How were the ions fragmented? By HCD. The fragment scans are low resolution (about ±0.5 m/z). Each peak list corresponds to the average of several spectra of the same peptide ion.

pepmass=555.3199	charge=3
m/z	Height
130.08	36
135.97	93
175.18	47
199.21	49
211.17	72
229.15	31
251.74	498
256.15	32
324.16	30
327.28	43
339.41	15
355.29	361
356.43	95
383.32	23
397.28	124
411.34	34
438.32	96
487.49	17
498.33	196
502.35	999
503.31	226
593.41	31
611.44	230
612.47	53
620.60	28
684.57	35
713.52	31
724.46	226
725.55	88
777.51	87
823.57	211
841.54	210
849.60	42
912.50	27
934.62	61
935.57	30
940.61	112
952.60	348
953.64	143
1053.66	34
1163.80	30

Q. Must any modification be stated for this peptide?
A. Modified: yes (oxidation on M4).

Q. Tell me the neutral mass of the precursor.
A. 1662.938 Da, obtained as 3 × (m/z − 1.00728).

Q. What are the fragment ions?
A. {"y(3) +SYK": 397.28, "y(3)++": 199.21, "y(4) +T": 498.33, "y(5) +L": 611.44, "y(6) +L": 724.46, "y(7) +V": 823.57, "y(8) +E": 952.60, "b(2) +RV": 256.15, "b(3) +V": 355.29, "b(4) +M(ox)": 502.35, "b(4)++": 251.74, "b(7) +PLE": 841.54, "b(8) +V": 940.61, "b(9) +L": 1053.66, "y(1)-NH3": 130.08, "y(5)-H2O": 593.41, "y(8)-H2O": 934.62, "a(3)": 327.28, "a(6)": 684.57, "imm. Y": 135.97, "b(3) iso1": 356.43, "b(4) iso1": 503.31, "y(5) iso1": 612.47, "y(6) iso1": 725.55, "y(8) iso1": 953.64}

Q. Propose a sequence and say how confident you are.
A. RVVM(ox)PLEVLLTSYK [very high]

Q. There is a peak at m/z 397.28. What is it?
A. m/z 397.28: y(3), the last 3 residues (SYK), charge 1+.

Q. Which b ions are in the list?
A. b2, b3, b4, b7, b8 and b9.

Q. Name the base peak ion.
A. m/z 502.35 is assigned as b(4), that is, the first 4 residues (RVVM), charge 1+.